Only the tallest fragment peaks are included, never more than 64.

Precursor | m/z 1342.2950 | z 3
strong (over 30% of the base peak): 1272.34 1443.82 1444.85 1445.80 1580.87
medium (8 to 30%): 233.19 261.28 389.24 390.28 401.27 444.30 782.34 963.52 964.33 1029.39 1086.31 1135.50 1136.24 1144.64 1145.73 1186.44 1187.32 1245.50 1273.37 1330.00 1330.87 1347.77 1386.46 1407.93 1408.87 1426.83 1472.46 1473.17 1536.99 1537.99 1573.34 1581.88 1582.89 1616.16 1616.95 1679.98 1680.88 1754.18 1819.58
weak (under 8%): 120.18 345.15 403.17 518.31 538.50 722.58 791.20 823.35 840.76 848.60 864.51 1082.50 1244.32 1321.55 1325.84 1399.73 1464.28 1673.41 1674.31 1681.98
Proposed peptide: FLQMC[Carbamidomethyl]DSAEEGVDGDTVNMFVVHPTTPAQYFHLLR
Confidence: 0.99
Modified residues: carbamidomethylation on C5 | Molecular formula: C178H266N46O55S3 | Mass error: +0.9 ppm | Matched intensity: 62% | Backbone bonds with an ion: 21 of 34 | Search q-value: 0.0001 | Protein: 2-oxoadipate dehydrogenase complex component E1 (DHTKD1, Q96HY7) | Neutral mass: 4023.863 Da
Assigned peaks: 233.19 [a2], 261.28 [b2], 389.24 [b3], 390.28 [b3 iso1], 401.27 [y3], 538.50 [y4], 722.58 [y12(2+)], 840.76 [y14(2+)], 848.60 [y6], 864.51 [b7-18], 963.52 [y16(2+)], 1029.39 [y17(2+)], 1082.50 [b9], 1086.31 [y18(2+)], 1135.50 [y19(2+)], 1144.64 [y9], 1145.73 [y9 iso1], 1186.44 [y20(2+)], 1272.34 [y22(2+)], 1330.00 [y23(2+)], 1407.93 [y25(2+)], 1426.83 [y12-17], 1443.82 [y12], 1444.85 [y12 iso1], 1472.46 [y26(2+)], 1536.99 [y27(2+)], 1580.87 [y13], 1581.88 [y13 iso1], 1616.16 [y29(2+)], 1673.41 [y30(2+)], 1679.98 [y14]

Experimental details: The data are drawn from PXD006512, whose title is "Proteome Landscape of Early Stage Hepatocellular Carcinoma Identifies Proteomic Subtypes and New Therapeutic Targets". Material from Homo sapiens was analysed. The sample was digested using trypsin. Instrument: Orbitrap Fusion; fragmentation: HCD. Low-resolution MS/MS; allow 0.5 m/z on fragment masses.